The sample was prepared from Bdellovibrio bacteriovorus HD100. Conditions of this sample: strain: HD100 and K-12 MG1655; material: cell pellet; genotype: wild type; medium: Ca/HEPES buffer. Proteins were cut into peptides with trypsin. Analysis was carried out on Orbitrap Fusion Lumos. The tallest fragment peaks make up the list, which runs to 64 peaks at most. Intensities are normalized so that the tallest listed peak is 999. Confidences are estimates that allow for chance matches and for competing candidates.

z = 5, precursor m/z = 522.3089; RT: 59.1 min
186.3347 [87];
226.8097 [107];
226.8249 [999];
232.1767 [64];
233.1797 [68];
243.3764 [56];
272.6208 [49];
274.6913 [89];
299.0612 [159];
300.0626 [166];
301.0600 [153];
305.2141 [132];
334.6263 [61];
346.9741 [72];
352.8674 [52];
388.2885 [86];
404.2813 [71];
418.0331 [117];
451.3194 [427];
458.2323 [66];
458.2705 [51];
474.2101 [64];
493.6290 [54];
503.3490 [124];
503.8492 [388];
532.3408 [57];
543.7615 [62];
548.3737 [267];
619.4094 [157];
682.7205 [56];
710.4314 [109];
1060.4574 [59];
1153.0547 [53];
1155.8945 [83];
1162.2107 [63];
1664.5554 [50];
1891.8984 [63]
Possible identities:
1) (tmtpro)-VVAK(tmtpro)PEGEVEEAAAAPK(tmtpro) [0.90]
Chemical formula: C98[13C]21H198N22[15N]6O35
Calculated monoisotopic mass: 2606.5101 Da
Precursor error: -0.8 ppm
Explained intensity: 34%
Bond coverage: 6 of 16
Order not fixed by the main ion series: A3-K4, P5-A14
What each peak is:
- y2^2+, 274.6913
- intact tag, 305.2141
- b1, 404.2813
- y1, 451.3194
- b2, 503.3490
- b4^2+, 503.8492
- y2, 548.3737
- y3, 619.4094